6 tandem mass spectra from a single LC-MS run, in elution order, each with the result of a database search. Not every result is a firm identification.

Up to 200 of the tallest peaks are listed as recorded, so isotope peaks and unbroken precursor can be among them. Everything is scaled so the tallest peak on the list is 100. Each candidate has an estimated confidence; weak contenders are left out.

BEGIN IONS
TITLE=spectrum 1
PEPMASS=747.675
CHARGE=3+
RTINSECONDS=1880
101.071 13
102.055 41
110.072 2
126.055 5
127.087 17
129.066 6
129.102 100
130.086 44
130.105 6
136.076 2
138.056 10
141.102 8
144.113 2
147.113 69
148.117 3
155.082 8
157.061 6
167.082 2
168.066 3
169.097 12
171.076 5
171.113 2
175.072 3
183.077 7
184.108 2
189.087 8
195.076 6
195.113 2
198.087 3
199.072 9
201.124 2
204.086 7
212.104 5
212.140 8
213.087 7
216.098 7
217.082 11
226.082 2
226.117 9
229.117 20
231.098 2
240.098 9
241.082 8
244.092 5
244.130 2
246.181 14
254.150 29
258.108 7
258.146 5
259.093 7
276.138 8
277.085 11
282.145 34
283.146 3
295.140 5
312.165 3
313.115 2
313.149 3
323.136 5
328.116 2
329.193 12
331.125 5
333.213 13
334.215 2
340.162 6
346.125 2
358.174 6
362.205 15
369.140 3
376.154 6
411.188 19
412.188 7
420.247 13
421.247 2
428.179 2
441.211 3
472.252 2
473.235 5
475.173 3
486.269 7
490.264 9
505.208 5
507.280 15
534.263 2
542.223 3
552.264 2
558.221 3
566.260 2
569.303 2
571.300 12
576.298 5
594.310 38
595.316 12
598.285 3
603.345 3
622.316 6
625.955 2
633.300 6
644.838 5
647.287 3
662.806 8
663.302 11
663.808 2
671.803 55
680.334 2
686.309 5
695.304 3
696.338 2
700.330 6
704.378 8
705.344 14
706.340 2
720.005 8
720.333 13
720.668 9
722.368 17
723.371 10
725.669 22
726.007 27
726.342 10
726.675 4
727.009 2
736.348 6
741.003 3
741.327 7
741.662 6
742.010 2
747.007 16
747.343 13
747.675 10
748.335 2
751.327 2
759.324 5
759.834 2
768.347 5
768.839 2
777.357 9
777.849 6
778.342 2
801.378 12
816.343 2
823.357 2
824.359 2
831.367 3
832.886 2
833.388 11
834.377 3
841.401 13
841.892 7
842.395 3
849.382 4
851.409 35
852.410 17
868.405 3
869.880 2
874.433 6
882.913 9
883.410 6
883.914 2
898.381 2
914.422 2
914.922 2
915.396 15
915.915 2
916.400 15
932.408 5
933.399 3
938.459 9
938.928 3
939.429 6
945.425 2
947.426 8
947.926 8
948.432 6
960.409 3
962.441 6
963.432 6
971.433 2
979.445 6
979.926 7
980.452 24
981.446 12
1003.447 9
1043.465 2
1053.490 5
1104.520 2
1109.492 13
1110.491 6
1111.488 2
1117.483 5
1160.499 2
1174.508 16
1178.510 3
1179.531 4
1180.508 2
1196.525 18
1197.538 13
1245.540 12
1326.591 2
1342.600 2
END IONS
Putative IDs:
1. Q[Deamidated]AVEMKNDKSEEEQSSSSVK (leaning, 80%)
2. QAVEMKNDKSEEEQSSSSVK via the M+1 peak (doubtful, 10%)
3. QAVEMKN[Deamidated]DKSEEEQSSSSVK (doubtful, 10%)
Peaks accounted for, taking the likeliest candidate:
imm(Q) 101.071
a1 102.055
y1-H2O 129.102
y1-NH3 130.086
y1-H2O M+1 130.105
y1 147.113
y1 M+1 148.117
b2-H2O 183.077
y2 246.181
b3-H2O 282.145
b3-H2O M+1 283.146
internal SEE-H2O 328.116
y3 333.213
y3 M+1 334.215
internal SEE 346.125
internal KND 358.174
b4-H2O 411.188
b4-H2O M+1 412.188
y4 420.247
y4 M+1 421.247
internal KNDK 486.269
y5 507.280
b5-H2O 542.223
y6-H2O 576.298
y6 594.310
y6 M+1 595.316
y12^2+ 662.806
y12^2+ M+1 663.302
y12^2+ M+2 663.808
y7-NH3 705.344
y13^2+ 720.333
y7 722.368
y7 M+1 723.371
precursor^3+ 747.675
b13-H2O^2+ 751.327
y14-H2O^2+ 768.347
y14-NH3^2+ 768.839
y14^2+ 777.357
b14^2+ 824.359
y15-NH3^2+ 832.886
y8-H2O 833.388
y8-NH3 834.377
y15^2+ 841.401
y8 851.409
y8 M+1 852.410
y9-H2O 962.441
y9-NH3 963.432
y17^2+ 971.433
y9 980.452
y10 1109.492
y10 M+1 1110.491
y10 M+2 1111.488
y11-H2O 1178.510
y11 1196.525
y11 M+1 1197.538

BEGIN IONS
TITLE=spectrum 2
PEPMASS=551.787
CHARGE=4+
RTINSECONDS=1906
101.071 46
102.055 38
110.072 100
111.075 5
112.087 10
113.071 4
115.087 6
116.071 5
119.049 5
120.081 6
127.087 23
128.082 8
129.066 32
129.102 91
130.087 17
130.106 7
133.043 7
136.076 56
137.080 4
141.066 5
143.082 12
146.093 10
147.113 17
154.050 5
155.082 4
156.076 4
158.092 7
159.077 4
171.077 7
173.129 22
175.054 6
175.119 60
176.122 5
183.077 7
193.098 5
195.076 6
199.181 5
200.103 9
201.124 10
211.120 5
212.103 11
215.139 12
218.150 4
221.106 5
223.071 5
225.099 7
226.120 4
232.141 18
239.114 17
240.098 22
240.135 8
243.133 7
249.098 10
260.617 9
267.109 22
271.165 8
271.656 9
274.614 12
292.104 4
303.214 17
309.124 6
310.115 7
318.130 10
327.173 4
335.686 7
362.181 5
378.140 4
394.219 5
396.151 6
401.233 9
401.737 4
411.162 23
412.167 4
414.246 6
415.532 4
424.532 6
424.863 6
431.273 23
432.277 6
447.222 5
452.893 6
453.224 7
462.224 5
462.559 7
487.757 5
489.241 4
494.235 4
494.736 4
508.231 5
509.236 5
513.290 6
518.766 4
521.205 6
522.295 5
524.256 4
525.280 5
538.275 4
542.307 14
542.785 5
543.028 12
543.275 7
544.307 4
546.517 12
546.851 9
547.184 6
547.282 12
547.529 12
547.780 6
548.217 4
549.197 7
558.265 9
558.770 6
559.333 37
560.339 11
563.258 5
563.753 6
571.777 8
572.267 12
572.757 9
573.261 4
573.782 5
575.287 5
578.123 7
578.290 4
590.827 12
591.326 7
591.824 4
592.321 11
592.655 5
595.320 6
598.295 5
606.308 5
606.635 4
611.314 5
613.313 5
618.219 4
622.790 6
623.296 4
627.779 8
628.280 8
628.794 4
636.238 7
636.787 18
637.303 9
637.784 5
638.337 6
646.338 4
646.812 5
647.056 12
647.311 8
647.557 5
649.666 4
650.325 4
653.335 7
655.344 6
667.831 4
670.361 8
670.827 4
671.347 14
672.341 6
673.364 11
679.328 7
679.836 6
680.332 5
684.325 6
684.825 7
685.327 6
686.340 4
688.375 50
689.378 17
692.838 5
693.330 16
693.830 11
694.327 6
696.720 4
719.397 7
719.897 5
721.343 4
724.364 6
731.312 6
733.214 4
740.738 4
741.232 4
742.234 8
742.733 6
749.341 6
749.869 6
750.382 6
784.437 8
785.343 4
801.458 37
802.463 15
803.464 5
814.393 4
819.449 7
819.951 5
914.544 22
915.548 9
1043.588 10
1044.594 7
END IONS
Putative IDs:
1. QQGDHSLKEHELLEQQKR via the M+1 peak (fairly confident, 90%)
Residues whose order the peaks leave open: Q1-D4, S6-L7
Peaks accounted for:
a1 101.071
imm(E) 102.055
imm(H) 110.072
imm(H) M+1 111.075
imm(R-NH3) 112.087
y1-NH3 158.092
internal SL-CO 173.129
y1 175.119
y1 M+1 176.122
internal SL 201.124
internal EL-CO 215.139
internal HS 225.099
b2-H2O 239.114
b2-NH3 240.098
internal EL 243.133
internal EH-H2O 249.098
internal EH 267.109
y4-NH3^2+ 271.656
b5-H2O^2+ 274.614
y2 303.214
internal GDH 310.115
b6-H2O^2+ 318.130
y5-H2O^2+ 335.686
internal EHE-H2O 378.140
y9^3+ 394.219
internal EHE 396.151
y6^2+ 401.233
y6^2+ M+1 401.737
b4-H2O 411.162
b4-H2O M+1 412.167
y3-NH3 414.246
y3 431.273
y3 M+1 432.277
internal EHEL 509.236
y8-H2O^2+ 513.290
y8^2+ 522.295
y4-NH3 542.307
precursor-NH3^4+ 547.282
precursor-NH3^4+ M+1 547.529
precursor-NH3^4+ M+2 547.780
b5-H2O 548.217
y4 559.333
y4 M+1 560.339
b10-H2O^2+ 571.777
b10-NH3^2+ 572.267
y9^2+ 590.827
y9^2+ M+1 591.326
y9^2+ M+2 591.824
y14^3+ 592.321
y14^3+ M+1 592.655
b6-NH3 636.238
b11-NH3^2+ 636.787
y10-H2O^2+ 646.338
y10^2+ 655.344
y5-H2O 670.361
y5-NH3 671.347
y5 688.375
y5 M+1 689.378
b12-H2O^2+ 692.838
b12-NH3^2+ 693.330
b12-NH3^2+ M+1 693.830
b12-NH3^2+ M+2 694.327
y11^2+ 719.397
y11^2+ M+1 719.897
b13-NH3^2+ 749.869
y6-NH3 784.437
y6 801.458
y6 M+1 802.463
y6 M+2 803.464
b14-NH3^2+ 814.393
y13^2+ 819.449
y13^2+ M+1 819.951
y7 914.544
y7 M+1 915.548
y8 1043.588
y8 M+1 1044.594

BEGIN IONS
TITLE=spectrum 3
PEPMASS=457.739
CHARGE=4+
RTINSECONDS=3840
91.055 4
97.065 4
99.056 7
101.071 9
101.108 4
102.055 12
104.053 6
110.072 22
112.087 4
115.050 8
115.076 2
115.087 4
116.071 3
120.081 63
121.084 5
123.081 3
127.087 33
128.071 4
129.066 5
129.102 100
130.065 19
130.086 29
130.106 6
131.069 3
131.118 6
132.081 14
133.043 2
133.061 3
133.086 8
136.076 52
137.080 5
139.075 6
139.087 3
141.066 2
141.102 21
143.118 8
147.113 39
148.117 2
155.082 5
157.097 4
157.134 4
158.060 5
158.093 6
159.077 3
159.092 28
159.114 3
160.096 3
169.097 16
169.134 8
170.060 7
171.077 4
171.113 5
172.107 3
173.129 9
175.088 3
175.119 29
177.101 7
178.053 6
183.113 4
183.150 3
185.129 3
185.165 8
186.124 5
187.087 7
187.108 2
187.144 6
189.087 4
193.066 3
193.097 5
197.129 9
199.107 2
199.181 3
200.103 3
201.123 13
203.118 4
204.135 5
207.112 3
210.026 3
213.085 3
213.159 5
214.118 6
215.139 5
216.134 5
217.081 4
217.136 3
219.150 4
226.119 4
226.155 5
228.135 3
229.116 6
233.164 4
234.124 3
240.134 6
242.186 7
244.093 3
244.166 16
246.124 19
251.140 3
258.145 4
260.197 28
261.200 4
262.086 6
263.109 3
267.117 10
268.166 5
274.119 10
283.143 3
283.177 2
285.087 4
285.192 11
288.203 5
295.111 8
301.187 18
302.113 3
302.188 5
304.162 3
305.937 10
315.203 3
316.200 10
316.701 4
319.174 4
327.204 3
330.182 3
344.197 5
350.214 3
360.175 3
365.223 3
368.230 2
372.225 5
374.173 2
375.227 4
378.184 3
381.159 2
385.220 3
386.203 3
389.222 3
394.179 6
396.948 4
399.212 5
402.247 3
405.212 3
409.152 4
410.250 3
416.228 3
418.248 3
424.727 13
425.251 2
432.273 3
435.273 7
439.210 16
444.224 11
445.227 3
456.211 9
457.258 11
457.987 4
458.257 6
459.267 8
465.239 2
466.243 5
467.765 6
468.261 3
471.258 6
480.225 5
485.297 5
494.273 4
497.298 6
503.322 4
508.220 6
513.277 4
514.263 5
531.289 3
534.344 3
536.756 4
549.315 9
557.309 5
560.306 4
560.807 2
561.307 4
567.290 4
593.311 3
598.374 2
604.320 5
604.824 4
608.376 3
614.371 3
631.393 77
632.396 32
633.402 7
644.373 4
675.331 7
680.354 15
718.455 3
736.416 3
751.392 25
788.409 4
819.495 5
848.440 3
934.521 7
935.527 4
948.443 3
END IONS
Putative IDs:
1. M[Oxidation]FVGGLSWDTSKKDLK (confident, 99%)
Residues whose order the peaks leave open: M1-F2, S7-W8, T10-K12
Peaks accounted for:
imm(K) 101.108
imm(M) 104.053
imm(F) 120.081
imm(F) M+1 121.084
y1-H2O 129.102
y1-NH3 130.086
y1-H2O M+1 130.106
y1 147.113
y1 M+1 148.117
imm(W) 159.092
imm(W) M+1 160.096
internal VGG 214.118
internal GGL 228.135
internal GLS-H2O 240.134
y2-H2O 242.186
internal GLS 258.145
y2 260.197
y2 M+1 261.200
a2 267.117
b2 295.111
internal VGGL 327.204
b3-CH4SO 330.182
internal KKD 372.225
y3 375.227
b3 394.179
y7^2+ 410.250
b5-CH4SO 444.224
b5-CH4SO M+1 445.227
y8^2+ 467.765
a5 480.225
y4 503.322
b5 508.220
b6-CH4SO 557.309
y10^2+ 604.320
y10^2+ M+1 604.824
y7 819.495
y8 934.521
y8 M+1 935.527

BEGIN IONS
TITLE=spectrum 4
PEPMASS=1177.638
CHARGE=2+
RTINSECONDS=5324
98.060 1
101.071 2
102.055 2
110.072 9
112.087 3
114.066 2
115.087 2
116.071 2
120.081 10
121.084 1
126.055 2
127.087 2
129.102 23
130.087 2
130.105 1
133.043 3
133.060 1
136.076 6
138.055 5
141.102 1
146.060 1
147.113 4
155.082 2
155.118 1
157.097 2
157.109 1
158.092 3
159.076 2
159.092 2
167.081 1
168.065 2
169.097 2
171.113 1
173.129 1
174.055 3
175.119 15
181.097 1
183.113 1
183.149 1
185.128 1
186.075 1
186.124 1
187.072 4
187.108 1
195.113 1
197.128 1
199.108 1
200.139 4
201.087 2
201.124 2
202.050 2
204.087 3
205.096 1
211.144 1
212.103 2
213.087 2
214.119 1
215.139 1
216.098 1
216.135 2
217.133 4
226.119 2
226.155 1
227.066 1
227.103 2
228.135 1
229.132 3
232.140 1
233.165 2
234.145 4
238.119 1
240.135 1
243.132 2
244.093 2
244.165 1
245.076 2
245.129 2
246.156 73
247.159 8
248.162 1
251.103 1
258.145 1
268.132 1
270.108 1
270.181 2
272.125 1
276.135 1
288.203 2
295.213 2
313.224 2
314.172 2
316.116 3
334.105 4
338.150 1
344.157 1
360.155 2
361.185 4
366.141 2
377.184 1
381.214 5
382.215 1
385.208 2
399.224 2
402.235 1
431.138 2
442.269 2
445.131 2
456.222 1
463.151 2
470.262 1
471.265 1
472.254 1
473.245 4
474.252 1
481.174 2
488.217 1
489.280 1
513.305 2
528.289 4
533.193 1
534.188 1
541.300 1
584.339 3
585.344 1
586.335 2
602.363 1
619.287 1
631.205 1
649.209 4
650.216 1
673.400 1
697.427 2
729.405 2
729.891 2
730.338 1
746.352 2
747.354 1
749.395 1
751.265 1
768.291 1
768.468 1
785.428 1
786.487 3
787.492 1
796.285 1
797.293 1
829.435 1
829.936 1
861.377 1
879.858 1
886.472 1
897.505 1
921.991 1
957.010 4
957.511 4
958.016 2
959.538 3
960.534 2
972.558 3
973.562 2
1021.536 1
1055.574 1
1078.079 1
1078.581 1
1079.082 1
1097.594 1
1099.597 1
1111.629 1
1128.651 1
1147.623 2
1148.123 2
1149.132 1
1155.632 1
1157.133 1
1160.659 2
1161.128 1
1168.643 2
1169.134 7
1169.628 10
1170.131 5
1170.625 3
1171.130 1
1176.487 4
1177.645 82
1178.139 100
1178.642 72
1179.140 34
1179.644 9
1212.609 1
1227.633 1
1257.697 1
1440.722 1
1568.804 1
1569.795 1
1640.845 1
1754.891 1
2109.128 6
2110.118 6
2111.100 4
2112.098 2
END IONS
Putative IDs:
1. AKLEAAIAEAEERGELALKDAR (confident, 99%)
Residues whose order the peaks leave open: A1-K2, A10-E11, G14-E15
Peaks accounted for:
imm(E) 102.055
imm(R-NH3) 112.087
y1-H2O 157.109
y1-NH3 158.092
internal GE-CO 159.076
y1 175.119
b2-NH3 183.113
internal AI 185.128
internal GE 187.072
b2 200.139
internal EA 201.087
y2-NH3 229.132
y2 246.156
y2 M+1 247.159
y2 M+2 248.162
internal EAA 272.125
b3-H2O 295.213
b3 313.224
internal LEA 314.172
y3-NH3 344.157
y3 361.185
internal LEAA 385.208
b4 442.269
y4-NH3 472.254
y4 489.280
b5 513.305
b6 584.339
b6 M+1 585.344
y5 602.363
y6 673.400
b7 697.427
b8 768.468
y7 786.487
y7 M+1 787.492
y15^2+ 829.435
y15^2+ M+1 829.936
b9 897.505
y18^2+ 957.010
y18^2+ M+1 957.511
y18^2+ M+2 958.016
y9 972.558
y9 M+1 973.562
y19^2+ 1021.536
y20^2+ 1078.079
y20^2+ M+1 1078.581
y20^2+ M+2 1079.082
b11 1097.594
y10-NH3 1111.629
y10 1128.651
precursor-H2O^2+ 1168.643
precursor-NH3^2+ 1169.134
precursor-NH3^2+ M+1 1169.628
precursor-NH3^2+ M+2 1170.131
precursor-NH3^2+ M+3 1170.625
precursor^2+ 1177.645
precursor^2+ M+1 1178.139
precursor^2+ M+2 1178.642
precursor^2+ M+3 1179.140
y11 1257.697
b15 1568.804
y14-NH3 1569.795
y15-NH3 1640.845
b20 2109.128
b20 M+1 2110.118

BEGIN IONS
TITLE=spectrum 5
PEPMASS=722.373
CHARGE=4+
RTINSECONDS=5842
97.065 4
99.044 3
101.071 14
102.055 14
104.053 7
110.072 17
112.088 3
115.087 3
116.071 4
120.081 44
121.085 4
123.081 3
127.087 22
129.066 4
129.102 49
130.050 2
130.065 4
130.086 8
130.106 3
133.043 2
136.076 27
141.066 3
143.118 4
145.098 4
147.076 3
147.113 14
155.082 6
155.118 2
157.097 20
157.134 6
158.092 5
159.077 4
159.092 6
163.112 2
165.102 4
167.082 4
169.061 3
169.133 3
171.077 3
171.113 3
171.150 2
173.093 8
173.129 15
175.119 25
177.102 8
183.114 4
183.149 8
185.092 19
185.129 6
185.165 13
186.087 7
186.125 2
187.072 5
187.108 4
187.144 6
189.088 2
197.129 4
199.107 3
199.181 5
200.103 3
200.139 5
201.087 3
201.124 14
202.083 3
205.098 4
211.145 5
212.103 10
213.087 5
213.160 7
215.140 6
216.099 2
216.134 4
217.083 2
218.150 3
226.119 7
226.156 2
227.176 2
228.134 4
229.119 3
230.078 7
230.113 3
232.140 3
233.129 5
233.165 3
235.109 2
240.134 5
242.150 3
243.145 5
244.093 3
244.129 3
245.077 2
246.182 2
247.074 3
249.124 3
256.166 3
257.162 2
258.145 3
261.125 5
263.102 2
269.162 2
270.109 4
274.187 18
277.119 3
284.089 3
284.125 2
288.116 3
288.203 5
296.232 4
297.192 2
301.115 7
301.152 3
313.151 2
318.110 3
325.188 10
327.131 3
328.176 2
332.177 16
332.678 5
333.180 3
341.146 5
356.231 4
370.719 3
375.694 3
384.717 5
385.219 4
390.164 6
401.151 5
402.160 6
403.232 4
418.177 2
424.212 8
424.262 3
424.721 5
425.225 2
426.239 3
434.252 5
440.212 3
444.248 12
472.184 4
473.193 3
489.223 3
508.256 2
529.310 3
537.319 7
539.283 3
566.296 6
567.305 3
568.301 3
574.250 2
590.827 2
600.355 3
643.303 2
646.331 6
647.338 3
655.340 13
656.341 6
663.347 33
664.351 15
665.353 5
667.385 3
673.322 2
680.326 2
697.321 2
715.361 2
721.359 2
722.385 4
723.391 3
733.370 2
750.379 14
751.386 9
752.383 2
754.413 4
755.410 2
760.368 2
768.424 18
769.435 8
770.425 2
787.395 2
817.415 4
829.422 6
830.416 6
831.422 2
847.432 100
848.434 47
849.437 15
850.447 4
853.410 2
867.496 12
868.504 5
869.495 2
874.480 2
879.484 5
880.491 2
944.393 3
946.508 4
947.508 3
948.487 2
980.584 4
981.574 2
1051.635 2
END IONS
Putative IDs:
1. LSKDPNIVIAK[Carbamyl]MDATANDVPSPYEVR (confident, 99%)
Residues whose order the peaks leave open: L1-S2, K3-D4, P5-N6, A10-D18
Peaks accounted for:
imm(E) 102.055
imm(M) 104.053
imm(R-NH3) 112.088
imm(Y) 136.076
internal AT-CO 145.098
internal AT-H2O 155.082
internal PS-CO 157.097
internal IA-CO 157.134
y1-NH3 158.092
internal DA-CO 159.077
internal PS-H2O 167.082
internal VP-CO 169.133
internal AT 173.093
a2 173.129
y1 175.119
b2-H2O 183.114
internal PS 185.092
internal IA 185.129
internal IV-CO 185.165
internal AN 186.087
internal DA 187.072
internal VP 197.129
internal NI-CO 200.139
b2 201.124
internal ND-CO 202.083
internal PN 212.103
internal DP 213.087
internal IV 213.160
internal SK 216.134
internal NI 228.134
internal EV 229.119
internal ND 230.078
internal PY-CO 233.129
internal AK[Carbamyl] 243.145
internal KD 244.129
internal MD 247.074
y2-NH3 257.162
internal PY 261.125
y2 274.187
internal AND 301.115
internal MDA 318.110
internal PNI 325.188
internal DPN 327.131
b6^2+ 328.176
y5^2+ 332.177
y5^2+ M+1 332.678
y5^2+ M+2 333.180
internal IAK[Carbamyl] 356.231
y6^2+ 375.694
b7^2+ 384.717
y3-H2O 385.219
internal PYE 390.164
internal TAND 402.160
y3 403.232
internal K[Carbamyl]MD 418.177
b4-H2O 426.239
b8^2+ 434.252
internal DPNI 440.212
b4 444.248
y4 566.296
internal PSPYE 574.250
b6 655.340
b6 M+1 656.341
y5 663.347
y5 M+1 664.351
y5 M+2 665.353
internal PSPYEV 673.322
y6 750.379
y6 M+1 751.386
y6 M+2 752.383
b7 768.424
y7-H2O 829.422
y7 847.432
y7 M+1 848.434
y7 M+2 849.437
y7 M+3 850.447
b8 867.496
b8 M+1 868.504
y8 946.508
y8 M+1 947.508
b9 980.584

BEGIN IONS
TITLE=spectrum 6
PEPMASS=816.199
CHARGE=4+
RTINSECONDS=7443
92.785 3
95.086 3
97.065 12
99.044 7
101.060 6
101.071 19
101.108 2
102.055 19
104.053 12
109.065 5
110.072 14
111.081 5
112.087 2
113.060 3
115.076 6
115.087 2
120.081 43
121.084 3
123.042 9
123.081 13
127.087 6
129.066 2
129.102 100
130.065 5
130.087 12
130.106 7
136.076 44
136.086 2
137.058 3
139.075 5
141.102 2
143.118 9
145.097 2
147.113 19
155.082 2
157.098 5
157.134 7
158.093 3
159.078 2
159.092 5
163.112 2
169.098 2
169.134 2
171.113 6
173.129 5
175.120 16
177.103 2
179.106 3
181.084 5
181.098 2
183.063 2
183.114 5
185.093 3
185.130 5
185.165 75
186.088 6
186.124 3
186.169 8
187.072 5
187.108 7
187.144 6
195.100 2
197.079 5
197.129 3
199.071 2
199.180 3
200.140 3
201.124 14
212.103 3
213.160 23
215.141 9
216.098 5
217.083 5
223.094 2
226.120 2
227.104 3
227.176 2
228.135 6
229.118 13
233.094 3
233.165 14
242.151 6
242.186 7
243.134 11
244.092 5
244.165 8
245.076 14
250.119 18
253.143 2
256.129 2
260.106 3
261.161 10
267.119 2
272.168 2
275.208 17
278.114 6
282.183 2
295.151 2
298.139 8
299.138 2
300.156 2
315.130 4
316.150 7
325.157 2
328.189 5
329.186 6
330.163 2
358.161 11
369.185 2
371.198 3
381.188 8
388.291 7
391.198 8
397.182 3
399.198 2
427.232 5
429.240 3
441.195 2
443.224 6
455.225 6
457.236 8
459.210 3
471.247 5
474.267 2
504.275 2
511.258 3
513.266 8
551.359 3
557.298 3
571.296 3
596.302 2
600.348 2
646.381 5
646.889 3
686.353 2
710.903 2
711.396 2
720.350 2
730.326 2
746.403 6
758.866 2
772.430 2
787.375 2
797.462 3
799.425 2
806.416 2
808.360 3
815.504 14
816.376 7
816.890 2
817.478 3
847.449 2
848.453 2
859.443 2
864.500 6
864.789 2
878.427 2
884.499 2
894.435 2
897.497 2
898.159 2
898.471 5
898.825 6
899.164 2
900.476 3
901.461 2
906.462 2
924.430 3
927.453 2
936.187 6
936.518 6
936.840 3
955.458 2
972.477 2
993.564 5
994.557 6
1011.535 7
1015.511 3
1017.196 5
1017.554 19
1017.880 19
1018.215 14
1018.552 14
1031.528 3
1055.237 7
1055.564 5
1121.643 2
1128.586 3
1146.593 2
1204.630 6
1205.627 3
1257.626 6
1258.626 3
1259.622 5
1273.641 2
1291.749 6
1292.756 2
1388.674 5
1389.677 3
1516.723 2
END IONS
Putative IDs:
1. VLDELTLARTDLEMQIEGLKEELAYLKK (fairly confident, 90%)
Residues whose order the peaks leave open: V1-L2, T6-I16, G18-L19, E21-A24
Peaks accounted for:
imm(Q) 101.071
imm(K) 101.108
imm(E) 102.055
imm(M) 104.053
imm(R-NH3) 112.087
y1-H2O 129.102
y1-NH3 130.087
y1-H2O M+1 130.106
imm(Y) 136.076
y1 147.113
a2 185.165
a2 M+1 186.169
b2 213.160
y2 275.208
internal IEG 300.156
b3 328.189
internal TDL 330.163
internal LDE 358.161
y3 388.291
b4 457.236
internal DELT 459.210
internal LDEL 471.247
y12^3+ 474.267
y4 551.359
y11^2+ 646.381
y11^2+ M+1 646.889
y12^2+ 710.903
y23^3+ 898.159
y8 993.564
b9-NH3 994.557
y26^3+ 1017.196
y9 1121.643
y11 1291.749
y11 M+1 1292.756

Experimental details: The sample analysed here came from Homo sapiens. The protease used was trypsin. Precursor fragmentation: HCD.